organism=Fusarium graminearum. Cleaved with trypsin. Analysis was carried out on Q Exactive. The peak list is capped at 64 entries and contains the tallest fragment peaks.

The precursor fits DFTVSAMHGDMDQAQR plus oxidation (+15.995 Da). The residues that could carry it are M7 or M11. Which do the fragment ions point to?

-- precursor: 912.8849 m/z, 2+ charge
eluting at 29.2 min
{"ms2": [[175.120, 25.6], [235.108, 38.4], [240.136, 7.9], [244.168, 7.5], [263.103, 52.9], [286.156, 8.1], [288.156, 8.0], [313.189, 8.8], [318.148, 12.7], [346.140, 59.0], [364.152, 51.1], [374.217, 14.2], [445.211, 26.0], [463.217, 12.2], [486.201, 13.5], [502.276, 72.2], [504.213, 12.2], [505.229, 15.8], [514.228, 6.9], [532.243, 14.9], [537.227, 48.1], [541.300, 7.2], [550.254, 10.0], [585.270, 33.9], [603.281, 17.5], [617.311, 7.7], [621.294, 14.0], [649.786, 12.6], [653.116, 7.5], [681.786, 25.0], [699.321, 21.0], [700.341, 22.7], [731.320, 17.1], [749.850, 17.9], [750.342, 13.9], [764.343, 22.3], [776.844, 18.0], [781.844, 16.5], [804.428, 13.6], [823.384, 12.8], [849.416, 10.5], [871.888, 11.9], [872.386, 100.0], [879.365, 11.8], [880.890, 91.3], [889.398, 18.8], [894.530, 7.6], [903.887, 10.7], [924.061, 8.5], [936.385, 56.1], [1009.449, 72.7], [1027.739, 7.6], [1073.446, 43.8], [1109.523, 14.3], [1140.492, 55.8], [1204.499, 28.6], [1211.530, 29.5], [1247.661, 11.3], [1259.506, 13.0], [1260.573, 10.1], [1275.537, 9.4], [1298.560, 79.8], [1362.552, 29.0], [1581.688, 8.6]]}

The site is M11: DFTVSAMHGDM[+15.9949]DQAQR. When tested against y(9)^2 at 537.227, y(8) at 936.385 and y(9) at 1073.446, the placement at M11 holds and the placement at M7 does not.

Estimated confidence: near certain
Ions assigned:
y(1)	175.120
a(2)	235.108
b(2)	263.103
y(2)-17	286.156
int(TVS)	288.156
b(3)-18	346.140
b(3)	364.152
y(3)	374.217
b(4)-18	445.211
b(4)	463.217
y(4)	502.276
y(9)-64^2	505.229
b(5)-18	532.243
y(9)^2	537.227
b(5)	550.254
b(6)-18	603.281
y(5)	617.311
b(6)	621.294
y(12)-64^2	649.786
y(12)^2	681.786
y(13)-64^2	699.321
y(6)-64	700.341
y(13)^2	731.320
y(6)	764.343
y(14)^2	781.844
y(8)-64	872.386
y(7)	879.365
p-64^2	880.890
b(8)	889.398
p-18^2	903.887
y(8)	936.385
y(9)-64	1009.449
y(9)	1073.446
y(10)-64	1140.492
y(10)	1204.499
y(11)-64	1211.530
b(12)-64	1259.506
y(11)	1275.537
y(12)-64	1298.560
y(12)	1362.552